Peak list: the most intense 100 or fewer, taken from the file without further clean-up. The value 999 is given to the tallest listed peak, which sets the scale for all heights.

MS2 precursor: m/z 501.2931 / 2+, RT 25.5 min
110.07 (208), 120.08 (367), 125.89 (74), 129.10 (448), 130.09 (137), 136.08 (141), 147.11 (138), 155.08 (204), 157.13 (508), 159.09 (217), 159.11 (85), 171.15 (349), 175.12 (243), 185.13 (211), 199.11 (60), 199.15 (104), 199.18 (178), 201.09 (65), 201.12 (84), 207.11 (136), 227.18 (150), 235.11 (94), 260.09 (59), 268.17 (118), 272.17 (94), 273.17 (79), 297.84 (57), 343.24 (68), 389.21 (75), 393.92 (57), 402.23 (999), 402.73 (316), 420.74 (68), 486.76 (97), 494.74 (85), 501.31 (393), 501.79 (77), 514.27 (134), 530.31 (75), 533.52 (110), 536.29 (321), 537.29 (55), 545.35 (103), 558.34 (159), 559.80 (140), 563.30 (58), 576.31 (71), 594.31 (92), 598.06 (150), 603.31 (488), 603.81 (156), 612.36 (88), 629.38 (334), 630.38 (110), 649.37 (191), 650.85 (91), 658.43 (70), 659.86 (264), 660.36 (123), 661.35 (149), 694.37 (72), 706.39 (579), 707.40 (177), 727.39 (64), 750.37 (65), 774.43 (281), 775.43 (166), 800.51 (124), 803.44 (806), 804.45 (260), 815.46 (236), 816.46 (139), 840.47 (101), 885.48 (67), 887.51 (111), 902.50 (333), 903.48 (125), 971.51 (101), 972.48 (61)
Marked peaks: [(175.12, "y1 +R"), (389.21, "y3 +VD"), (536.29, "y4 +F"), (649.37, "y5 +L"), (706.39, "y6 +G"), (803.44, "y7 +P"), (402.23, "y7^2+"), (902.50, "y8 +V"), (199.15, "b2 +VV"), (885.48, "y8-17"), (171.15, "a2"), (268.17, "internal PGL"), (120.08, "imm. F"), (402.73, "y7^2+ isotope"), (537.29, "y4 isotope"), (707.40, "y6 isotope"), (804.45, "y7 isotope")]
Candidate: VVPGLFVDR
Conf.: 99%
Mods: none
Formula: C47H76N12O12
Precursor mass error: +1.1 ppm
Matched intensity: 38%
Species: Acididesulfobacillus acetoxydans
Stretches of unproven order: V7-D8
Probably mixed in: ALISFMLDRHTAK (3+), giving y1 147.11, b2 185.13, y5 612.36, y6 727.39, y7 840.47, y8 971.51

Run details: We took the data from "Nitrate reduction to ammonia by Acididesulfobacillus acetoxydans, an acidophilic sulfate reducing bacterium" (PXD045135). The biological material was derived from Acididesulfobacillus acetoxydans. Conditions of this sample: strain: DSM 29876; material: cells; medium: anoxic basal medium with glycerol and yeast extract; time: mid-exponential phase; treatment: nitrate as electron acceptor (20 mM nitrate). Digestion enzyme: trypsin. Instrument: Orbitrap Exploris 480 (fragmentation by HCD).